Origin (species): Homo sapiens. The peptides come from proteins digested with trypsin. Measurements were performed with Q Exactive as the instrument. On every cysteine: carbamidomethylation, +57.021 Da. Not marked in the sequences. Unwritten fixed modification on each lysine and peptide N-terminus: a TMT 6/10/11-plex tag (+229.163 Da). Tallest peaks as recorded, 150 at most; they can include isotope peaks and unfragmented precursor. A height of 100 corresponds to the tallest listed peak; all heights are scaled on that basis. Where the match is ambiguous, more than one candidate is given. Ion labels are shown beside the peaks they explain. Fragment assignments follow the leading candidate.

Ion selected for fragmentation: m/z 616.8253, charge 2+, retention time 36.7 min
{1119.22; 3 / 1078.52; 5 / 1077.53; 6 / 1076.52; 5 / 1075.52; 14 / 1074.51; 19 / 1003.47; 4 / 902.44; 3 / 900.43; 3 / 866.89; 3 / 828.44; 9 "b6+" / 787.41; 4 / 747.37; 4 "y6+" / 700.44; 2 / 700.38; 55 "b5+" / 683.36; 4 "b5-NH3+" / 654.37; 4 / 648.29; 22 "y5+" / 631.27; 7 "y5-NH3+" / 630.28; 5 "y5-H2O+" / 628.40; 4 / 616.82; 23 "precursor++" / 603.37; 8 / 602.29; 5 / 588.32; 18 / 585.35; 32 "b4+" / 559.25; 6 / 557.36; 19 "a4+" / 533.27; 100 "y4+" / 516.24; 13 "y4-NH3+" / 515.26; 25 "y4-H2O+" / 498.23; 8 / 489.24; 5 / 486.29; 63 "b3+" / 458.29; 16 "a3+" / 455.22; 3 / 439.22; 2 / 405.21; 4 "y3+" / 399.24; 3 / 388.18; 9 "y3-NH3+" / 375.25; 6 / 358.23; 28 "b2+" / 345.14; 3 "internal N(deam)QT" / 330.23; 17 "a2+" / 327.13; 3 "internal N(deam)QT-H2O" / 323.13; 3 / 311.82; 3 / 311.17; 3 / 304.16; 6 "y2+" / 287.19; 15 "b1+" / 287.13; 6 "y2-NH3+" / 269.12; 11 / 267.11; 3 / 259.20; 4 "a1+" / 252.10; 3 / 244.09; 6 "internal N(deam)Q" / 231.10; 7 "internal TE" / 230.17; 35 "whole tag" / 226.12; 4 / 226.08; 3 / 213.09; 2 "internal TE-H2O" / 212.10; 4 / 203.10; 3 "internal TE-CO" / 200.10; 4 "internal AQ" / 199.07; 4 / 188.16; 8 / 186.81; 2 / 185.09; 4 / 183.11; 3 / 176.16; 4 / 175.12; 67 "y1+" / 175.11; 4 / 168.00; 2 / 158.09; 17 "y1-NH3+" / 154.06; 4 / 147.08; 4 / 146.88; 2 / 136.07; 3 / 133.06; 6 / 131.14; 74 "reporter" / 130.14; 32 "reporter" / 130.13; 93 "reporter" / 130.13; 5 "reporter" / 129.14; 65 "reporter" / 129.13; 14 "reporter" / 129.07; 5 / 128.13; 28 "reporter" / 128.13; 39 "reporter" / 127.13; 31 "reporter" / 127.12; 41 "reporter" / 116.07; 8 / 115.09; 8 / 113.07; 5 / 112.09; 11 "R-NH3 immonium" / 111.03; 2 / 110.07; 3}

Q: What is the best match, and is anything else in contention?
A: GAQVN(deam)QTER
Reliability: 99%